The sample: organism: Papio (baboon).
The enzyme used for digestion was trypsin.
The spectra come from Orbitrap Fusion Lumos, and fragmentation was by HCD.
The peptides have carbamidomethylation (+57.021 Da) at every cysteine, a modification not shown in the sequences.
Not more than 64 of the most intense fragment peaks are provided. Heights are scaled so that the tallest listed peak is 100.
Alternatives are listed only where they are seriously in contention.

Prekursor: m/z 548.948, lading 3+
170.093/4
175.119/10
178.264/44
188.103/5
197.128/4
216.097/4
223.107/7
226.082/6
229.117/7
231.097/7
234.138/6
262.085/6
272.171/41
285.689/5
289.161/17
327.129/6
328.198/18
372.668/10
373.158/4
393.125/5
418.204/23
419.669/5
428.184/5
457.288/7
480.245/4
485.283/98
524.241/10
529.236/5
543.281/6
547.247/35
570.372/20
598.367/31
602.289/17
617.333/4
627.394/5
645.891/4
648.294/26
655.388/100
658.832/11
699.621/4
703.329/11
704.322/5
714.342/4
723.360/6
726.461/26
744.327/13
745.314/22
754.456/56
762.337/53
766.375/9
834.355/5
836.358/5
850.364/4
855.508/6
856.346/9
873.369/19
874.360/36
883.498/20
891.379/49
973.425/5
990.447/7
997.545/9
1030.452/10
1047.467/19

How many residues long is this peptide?
Number of residues: 14.

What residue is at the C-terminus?
Arginine (R).

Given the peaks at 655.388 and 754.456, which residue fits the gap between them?
The peaks are 99.068 apart, matching valine (V) with residue mass 99.068.

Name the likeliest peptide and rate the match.
RLSQIGVENTEENR, confident, 99%

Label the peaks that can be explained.
175.119 = y(1), 188.103 = internal-SQ-CO, 216.097 = internal-SQ, 229.117 = internal-VE, 231.097 = internal-TE, 234.138 = b(4)-H2O++, 289.161 = y(2), 328.198 = b(6)++, 372.668 = y(6)-H2O++, 373.158 = y(6)-NH3++, 418.204 = y(3), 457.288 = a(4), 485.283 = b(4), 524.241 = y(9)++, 529.236 = y(4)-H2O, 547.247 = y(4), 570.372 = a(5), 598.367 = b(5), 627.394 = a(6), 648.294 = y(5), 655.388 = b(6), 726.461 = a(7), 744.327 = y(6)-H2O, 745.314 = y(6)-NH3, 754.456 = b(7), 762.337 = y(6), 855.508 = a(8), 873.369 = y(7)-H2O, 874.360 = y(7)-NH3, 883.498 = b(8), 891.379 = y(7), 973.425 = y(8)-NH3, 990.447 = y(8), 997.545 = b(9), 1047.467 = y(9)